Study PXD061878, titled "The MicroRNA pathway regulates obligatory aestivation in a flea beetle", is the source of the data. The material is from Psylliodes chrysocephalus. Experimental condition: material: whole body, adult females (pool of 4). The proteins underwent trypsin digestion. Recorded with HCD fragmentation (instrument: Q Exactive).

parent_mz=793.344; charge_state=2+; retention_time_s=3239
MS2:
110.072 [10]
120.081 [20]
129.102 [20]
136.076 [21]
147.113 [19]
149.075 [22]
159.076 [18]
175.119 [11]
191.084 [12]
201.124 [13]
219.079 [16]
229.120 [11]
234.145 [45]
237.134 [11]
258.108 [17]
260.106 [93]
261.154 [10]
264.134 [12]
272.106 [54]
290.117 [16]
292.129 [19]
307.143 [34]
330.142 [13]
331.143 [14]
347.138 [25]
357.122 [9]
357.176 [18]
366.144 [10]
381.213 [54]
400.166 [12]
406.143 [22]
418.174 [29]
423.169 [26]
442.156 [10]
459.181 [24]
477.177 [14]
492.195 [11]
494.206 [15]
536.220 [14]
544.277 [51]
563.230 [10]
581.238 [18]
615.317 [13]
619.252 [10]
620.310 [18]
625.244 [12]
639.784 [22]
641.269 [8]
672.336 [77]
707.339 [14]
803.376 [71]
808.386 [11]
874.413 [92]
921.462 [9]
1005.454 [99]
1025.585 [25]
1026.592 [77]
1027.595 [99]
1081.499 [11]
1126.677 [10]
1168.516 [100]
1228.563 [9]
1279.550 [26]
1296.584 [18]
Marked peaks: 147.11 -> y1 +K, 234.15 -> y2 +S, 381.21 -> y3 +F, 544.28 -> y4 +Y, 615.32 -> y5 +A, 672.34 -> y6 +G, 803.38 -> y7 +M, 874.41 -> y8 +A, 1005.45 -> y9 +M, 1168.52 -> y10 +Y, 1296.58 -> y11 +Q, 159.08 -> b2 +AS, 290.12 -> b3 +M, 418.17 -> b4 +Q, 581.24 -> b5 +Y, 129.10 -> y1-H2O, 1279.55 -> y11-NH3, 639.78 -> y11-H2O(2+), 272.11 -> b3-H2O, 400.17 -> b4-H2O, 563.23 -> b5-H2O, 191.08 -> SM-CO internal, 219.08 -> SM internal, 260.11 -> MQ internal, 264.13 -> QY-CO internal, 292.13 -> QY internal, 331.14 -> AMGA internal, 347.14 -> SMQ internal, 423.17 -> MQY internal, 494.21 -> QYMA internal, 120.08 -> Imm-F, 136.08 -> Imm-Y
Proposed peptide: ASMQYMAMGAYFSK
ID confidence: 99%
Elemental formula: C70H104N16O20S3
Monoisotopic mass: 1584.6775 Da
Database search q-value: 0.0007
Organism: Psylliodes chrysocephalus
Neutral mass: 1584.673 Da
Residues the ladder does not order: A1-S2